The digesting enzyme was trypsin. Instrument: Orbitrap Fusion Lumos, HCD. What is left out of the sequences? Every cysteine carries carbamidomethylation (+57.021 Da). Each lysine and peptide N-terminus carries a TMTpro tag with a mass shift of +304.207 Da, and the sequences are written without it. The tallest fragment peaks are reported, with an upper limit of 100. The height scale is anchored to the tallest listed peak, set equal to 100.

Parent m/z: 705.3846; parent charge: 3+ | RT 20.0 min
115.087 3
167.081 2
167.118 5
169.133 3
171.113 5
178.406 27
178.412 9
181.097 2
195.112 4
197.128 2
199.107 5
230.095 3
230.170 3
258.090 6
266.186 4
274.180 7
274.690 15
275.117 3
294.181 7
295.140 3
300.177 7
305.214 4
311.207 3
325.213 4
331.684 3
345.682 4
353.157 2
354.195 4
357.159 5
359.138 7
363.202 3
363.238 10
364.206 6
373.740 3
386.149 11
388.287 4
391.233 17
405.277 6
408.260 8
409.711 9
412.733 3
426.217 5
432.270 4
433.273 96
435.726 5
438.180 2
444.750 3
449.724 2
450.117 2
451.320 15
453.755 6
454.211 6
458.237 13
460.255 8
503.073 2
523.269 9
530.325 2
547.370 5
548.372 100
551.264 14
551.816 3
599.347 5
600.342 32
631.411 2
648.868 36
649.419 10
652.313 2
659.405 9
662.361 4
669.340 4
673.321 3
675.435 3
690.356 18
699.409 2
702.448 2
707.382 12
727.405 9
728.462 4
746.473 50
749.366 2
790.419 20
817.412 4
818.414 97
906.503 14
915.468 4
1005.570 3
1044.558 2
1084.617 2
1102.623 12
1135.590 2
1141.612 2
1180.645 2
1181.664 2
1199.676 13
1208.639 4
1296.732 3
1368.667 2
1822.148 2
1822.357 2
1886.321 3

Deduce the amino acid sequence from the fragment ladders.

The precursor has m/z 705.3846 and charge 3+, which gives a neutral mass of 2113.132 Da.

y series, read from the C-terminus, starting from water plus a proton (19.018):
y1 451.320: +432.302 = K(+304.21)
y2 548.372: +97.052 = P
y3 649.419: +101.047 = T
y4 746.473: +97.054 = P
y5 906.503: +160.030 = C(+57.02)
y6 1005.570: +99.067 = V
y7 1102.623: +97.053 = P
y8 1199.676: +97.053 = P
y9 1296.732: +97.056 = P
The last y ion falls 817.41 short of MH+, which corresponds to a stretch that the mass alone does not identify

b-ion series, N-terminus onward, starting at 1.007 (a proton):
b1 433.273: +432.266 = Q with the terminal +304.21
b2 530.325: +97.052 = P
b3 690.356: +160.031 = C(+57.02)
b4 818.414: +128.058 = Q
b5 915.468: +97.054 = P
b(n) 1208.639: +293.171 = a gap that could be H + R
b(n) 1368.667: +160.028 = C(+57.02)

Match = QPCQPPPVCPTPK, mass (calc.) = 2113.131 Da.

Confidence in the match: confident
Fragment annotation: 167.12 -> internal-PP-CO, 169.13 -> internal-PV-CO, 171.11 -> internal-PT-CO, 181.10 -> internal-PT-H2O, 195.11 -> internal-PP, 197.13 -> internal-PV, 199.11 -> internal-PT, 230.10 -> internal-PC-CO, 258.09 -> internal-PC, 274.69 -> y2++, 294.18 -> internal-PPV, 305.21 -> tag ion, 325.21 -> y3++, 357.16 -> internal-PVC, 359.14 -> internal-CPT, 373.74 -> y4++, 386.15 -> internal-PCQ, 391.23 -> internal-PPPV, 405.28 -> a1, 433.27 -> b1, 444.75 -> y5-H2O++, 451.32 -> y1, 453.76 -> y5++, 454.21 -> internal-PPVC, 530.33 -> b2, 548.37 -> y2, 551.26 -> internal-PPPVC, 551.82 -> y7++, 600.34 -> y8++, 631.41 -> y3-H2O, 648.87 -> y9++, 649.42 -> y3, 652.31 -> internal-PPVCPT, 662.36 -> a3, 690.36 -> b3, 728.46 -> y4-H2O, 746.47 -> y4, 790.42 -> a4, 818.41 -> b4, 906.50 -> y5, 915.47 -> b5, 1005.57 -> y6, 1084.62 -> y7-H2O, 1102.62 -> y7, 1180.65 -> a8, 1181.66 -> y8-H2O, 1199.68 -> y8, 1208.64 -> b8, 1296.73 -> y9, 1368.67 -> b9